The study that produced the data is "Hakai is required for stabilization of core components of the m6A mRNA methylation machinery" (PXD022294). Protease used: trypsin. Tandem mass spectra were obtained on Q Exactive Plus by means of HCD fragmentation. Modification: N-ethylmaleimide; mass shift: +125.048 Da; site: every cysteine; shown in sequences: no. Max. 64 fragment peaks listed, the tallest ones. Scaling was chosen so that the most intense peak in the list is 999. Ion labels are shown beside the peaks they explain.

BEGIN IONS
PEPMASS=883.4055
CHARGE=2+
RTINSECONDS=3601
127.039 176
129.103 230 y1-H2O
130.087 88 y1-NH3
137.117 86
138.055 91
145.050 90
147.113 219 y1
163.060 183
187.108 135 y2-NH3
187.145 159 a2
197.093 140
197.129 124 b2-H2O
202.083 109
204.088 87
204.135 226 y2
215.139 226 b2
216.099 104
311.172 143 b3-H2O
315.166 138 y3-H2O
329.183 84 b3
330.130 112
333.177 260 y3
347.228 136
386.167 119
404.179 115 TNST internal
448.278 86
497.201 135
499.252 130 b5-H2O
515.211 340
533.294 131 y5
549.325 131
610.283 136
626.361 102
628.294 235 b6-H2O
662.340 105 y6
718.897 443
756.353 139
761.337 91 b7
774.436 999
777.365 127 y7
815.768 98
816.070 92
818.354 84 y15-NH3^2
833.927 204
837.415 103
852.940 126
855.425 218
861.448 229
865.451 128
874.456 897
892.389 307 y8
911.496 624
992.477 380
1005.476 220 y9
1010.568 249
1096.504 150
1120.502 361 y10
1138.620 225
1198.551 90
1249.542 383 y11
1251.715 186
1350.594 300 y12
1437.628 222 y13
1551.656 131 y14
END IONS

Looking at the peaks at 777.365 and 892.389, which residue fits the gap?
A residue mass of 115.027, that of aspartate (D), matches the observed gap of 115.024.

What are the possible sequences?
1) ITNSTEDLDDESIQ[+0.9840]GK (very high)

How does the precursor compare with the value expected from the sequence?
Using the theoretical m/z of 883.4023, one obtains an error of +3.6 ppm.

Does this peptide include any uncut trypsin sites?
Zero.